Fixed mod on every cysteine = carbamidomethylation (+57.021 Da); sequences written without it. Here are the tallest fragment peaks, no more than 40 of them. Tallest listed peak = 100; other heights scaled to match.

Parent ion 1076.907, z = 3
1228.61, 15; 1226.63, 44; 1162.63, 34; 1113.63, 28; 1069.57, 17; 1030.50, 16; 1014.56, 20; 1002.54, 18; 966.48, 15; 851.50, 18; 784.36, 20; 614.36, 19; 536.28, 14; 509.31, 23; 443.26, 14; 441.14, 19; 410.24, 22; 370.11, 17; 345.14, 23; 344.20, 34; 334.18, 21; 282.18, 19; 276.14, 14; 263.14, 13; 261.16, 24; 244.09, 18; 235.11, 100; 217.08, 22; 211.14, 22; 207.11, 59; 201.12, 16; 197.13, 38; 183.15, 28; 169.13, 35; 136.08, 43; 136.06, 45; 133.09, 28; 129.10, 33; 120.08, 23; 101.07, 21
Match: AYVPIAQVKDVYVVTDQIPVFVTM(+15.99)FQKN
Est. probability: 90%
Lower-ranked matches: none close
Chemical formula: C151H234N34O42S
Explained intensity: 53%
Bonds covered: 7 of 27
Source protein: Transmembrane glycoprotein NMB (GPNMB, Q14956)
Neutral mass: 3227.699 Da
Peaks accounted for: Imm-Q = 101.07 | Imm-F = 120.08 | Imm-Y = 136.08 | a2 = 207.11 | b2 = 235.11 | y2 = 261.16 | internal PIA = 282.18 | b3 = 334.18 | internal PVF = 344.20 | internal TDQ = 345.14 | internal PIAQ = 410.24 | internal PVFV = 443.26 | internal PIAQV = 509.31 | y4 = 536.28 | y6 = 784.36 | y8 = 1030.50 | y10-64 = 1162.63 | y10 = 1226.63

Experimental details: The sample was obtained from Homo sapiens. Recorded for this sample: material: primary macrophages; treatment: uninfected; time: 6 h; extract: phosphopeptide enrichment (iron affinity); method: Q Exactive positive DDA top10 HCD, 110 min gradient. Ion dissociation was performed by HCD.